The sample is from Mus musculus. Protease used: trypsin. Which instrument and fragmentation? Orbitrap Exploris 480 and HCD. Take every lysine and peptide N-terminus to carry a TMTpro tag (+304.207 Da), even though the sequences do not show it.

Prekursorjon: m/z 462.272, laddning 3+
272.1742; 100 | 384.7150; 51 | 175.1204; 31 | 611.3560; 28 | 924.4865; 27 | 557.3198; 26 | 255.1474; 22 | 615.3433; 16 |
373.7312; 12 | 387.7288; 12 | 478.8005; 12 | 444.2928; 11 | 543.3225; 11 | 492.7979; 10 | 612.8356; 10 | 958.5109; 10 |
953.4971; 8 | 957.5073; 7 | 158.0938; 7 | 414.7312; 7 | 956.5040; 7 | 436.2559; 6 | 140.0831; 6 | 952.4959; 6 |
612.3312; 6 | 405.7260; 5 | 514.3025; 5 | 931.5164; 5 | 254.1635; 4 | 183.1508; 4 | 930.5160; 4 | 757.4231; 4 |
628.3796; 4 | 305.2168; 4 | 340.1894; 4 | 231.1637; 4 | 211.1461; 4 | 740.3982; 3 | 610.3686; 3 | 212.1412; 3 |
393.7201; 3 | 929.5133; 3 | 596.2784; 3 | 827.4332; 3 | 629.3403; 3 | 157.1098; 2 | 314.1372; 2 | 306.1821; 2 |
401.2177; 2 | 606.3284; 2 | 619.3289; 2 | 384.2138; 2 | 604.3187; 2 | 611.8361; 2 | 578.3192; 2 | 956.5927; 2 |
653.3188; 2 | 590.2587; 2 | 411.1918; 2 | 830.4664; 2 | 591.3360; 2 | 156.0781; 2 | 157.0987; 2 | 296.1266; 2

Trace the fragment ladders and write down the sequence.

For precursor m/z 462.272 and charge 3+: neutral mass 1383.794 Da.

y ions in order from the C-terminus, measured from water plus a proton (19.018):
y1 175.1204: +156.1026 = R
y2 272.1742: +97.0538 = P
y3 401.2177: +129.0435 = E
y4 514.3025: +113.0848 = L/I
y5 611.3560: +97.0535 = P
y6 740.3982: +129.0422 = E
y7 827.4332: +87.0350 = S
y8 924.4865: +97.0533 = P
Interval from the last y ion to the full peptide (MH+): 460.31 = R with the terminal +304.21

We match the spectrum to RPSEPLEPR, calculated mass 1383.780 Da. The masses do not tell L from I, so that choice is not read from the ladders.

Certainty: 0.99
Assigned peaks: 157.11 -> y1-H2O | 158.09 -> y1-NH3 | 175.12 -> y1 | 183.15 -> internal PL-CO | 211.15 -> internal PL | 231.16 -> b1^2+ | 254.16 -> y2-H2O | 255.15 -> y2-NH3 | 272.17 -> y2 | 296.13 -> internal PSE-H2O | 305.22 -> cleaved tag | 306.18 -> y5^2+ | 314.14 -> internal PSE | 340.19 -> internal EPL | 387.73 -> b4^2+ | 401.22 -> y3 | 411.19 -> internal PSEP | 436.26 -> b5^2+ | 492.80 -> b6^2+ | 514.30 -> y4 | 557.32 -> b7^2+ | 611.36 -> y5 | 628.38 -> b3-NH3 | 653.32 -> internal PSEPLE | 740.40 -> y6 | 757.42 -> b4-NH3 | 827.43 -> y7 | 924.49 -> y8